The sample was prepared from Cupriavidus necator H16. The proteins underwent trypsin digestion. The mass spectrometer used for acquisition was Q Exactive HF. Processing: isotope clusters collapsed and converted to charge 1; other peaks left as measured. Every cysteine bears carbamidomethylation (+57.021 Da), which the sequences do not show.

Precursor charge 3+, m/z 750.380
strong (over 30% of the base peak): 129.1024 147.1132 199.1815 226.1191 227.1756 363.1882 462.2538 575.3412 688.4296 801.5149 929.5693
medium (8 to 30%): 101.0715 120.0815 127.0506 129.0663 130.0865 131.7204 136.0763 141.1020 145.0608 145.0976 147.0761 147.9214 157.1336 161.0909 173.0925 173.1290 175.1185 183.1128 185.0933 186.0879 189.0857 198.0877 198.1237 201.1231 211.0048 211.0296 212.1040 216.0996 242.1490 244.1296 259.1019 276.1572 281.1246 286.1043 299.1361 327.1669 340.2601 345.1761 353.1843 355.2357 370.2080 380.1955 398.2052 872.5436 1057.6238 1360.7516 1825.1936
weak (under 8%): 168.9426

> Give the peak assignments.
y1 (147.11), y2 (276.16), y3 (363.19), y4 (462.25), y5 (575.34), y6 (688.43), y7 (801.51), y8 (872.54), y9 (929.57), y11 (1057.62), y14 (1360.75), b2 (145.06), b3 (244.13), b4 (345.18), y1-H2O (129.10), y1-NH3 (130.09), y3-H2O 2+ (173.09), b2-H2O (127.05), b3-H2O (226.12), b4-H2O (327.17), b5-H2O (398.21), internal-AG (129.07), internal-TS-CO (161.09), internal-VT-CO (173.13), internal-VT-H2O (183.11), internal-GAG (186.09), internal-TS (189.09), internal-SQ-H2O (198.09), internal-LI-CO (199.18), internal-VT (201.12), internal-SQ (216.10), internal-LI (227.18), internal-GAL (242.15), internal-GNS (259.10), internal-LIL (340.26), internal-GALI (355.24), Imm-Q (101.07)

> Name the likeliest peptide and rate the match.
- GSVTAGNSSQTSDGAGALILVSEK (prob. 99%)

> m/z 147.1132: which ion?
The ion y1 gives the peak at m/z 147.1132; it corresponds to the last residue (K), charge 1+.

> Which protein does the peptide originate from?
acetyl-CoA C-acyltransferase (E6A55_02335, A0AAE5ZC13), residues 246 to 269; the same sequence is also encoded elsewhere (other genes: 1).